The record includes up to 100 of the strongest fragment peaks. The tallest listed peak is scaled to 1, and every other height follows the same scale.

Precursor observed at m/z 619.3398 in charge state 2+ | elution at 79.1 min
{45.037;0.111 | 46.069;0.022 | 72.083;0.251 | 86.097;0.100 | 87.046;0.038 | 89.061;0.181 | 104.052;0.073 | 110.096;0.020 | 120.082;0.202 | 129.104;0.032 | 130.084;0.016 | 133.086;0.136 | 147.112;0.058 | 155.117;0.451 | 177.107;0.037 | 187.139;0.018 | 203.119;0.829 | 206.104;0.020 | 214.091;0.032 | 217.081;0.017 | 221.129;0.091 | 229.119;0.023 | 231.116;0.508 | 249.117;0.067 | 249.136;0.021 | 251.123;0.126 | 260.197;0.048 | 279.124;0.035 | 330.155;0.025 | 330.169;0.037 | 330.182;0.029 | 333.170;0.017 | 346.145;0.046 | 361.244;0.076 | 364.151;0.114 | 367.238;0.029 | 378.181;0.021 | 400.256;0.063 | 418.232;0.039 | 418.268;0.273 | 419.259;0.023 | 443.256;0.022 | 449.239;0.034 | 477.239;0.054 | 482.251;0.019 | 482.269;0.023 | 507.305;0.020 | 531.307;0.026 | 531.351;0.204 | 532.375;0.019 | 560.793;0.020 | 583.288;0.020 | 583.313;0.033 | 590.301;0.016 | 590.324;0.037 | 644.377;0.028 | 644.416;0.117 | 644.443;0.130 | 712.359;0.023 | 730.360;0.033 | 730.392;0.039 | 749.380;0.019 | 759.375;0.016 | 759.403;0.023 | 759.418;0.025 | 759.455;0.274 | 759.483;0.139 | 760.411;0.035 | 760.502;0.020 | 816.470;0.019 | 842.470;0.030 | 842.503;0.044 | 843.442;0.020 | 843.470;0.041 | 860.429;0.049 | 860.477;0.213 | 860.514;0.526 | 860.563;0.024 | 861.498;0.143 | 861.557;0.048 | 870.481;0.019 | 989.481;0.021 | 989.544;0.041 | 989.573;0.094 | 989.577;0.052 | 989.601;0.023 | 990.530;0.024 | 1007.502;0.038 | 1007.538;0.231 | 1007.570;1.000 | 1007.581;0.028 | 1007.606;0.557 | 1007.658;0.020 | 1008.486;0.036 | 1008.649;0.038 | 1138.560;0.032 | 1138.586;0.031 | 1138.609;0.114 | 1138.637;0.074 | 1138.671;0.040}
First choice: VMFTDLLGTIK (confidence 99%)
Modified residues: none
Chemical formula: C57H96N12O16S
Theoretical neutral mass: 1236.6788 Da
Error: -11.1 ppm
Explained intensity: 46%
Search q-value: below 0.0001
Protein: Glutamine synthetase (Lreu_1202, A5VKT5)
Position in protein: 25-35
Species: Limosilactobacillus reuteri
Measured neutral mass: 1236.665 Da
Order not shown by the fragments: none
Peaks accounted for: y1 = 147.112, y2 = 260.197, y3 = 361.244, y4 = 418.268, y5 = 531.351, y6 = 644.443, y7 = 759.455, y8 = 860.514, y9 = 1007.581, y10 = 1138.609, b2 = 231.116, b3 = 378.181, y1-H2O = 129.104, y1-NH3 = 130.084, y4-H2O = 400.256, y8-H2O = 842.503, y8-NH3 = 843.470, y9-H2O = 989.573, y9-NH3 = 990.530, y10-H2O++ = 560.793, a2 = 203.119, internal TD = 217.081, internal DL = 229.119, internal TDL = 330.169, internal FTD-H2O = 346.145, internal FTD = 364.151, internal TDLL = 443.256, internal FTDL = 477.239, immonium V = 72.083, immonium L/I = 86.097, immonium M = 104.052, immonium F = 120.082

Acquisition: Conditions of this sample: organism: Lactobacillus reuteri; strain: ATCC 23272; material: cell pellet; time: 60 h growth; medium: MRS broth, anaerobic. Digestion was done with trypsin. Instrument = TripleTOF 5600.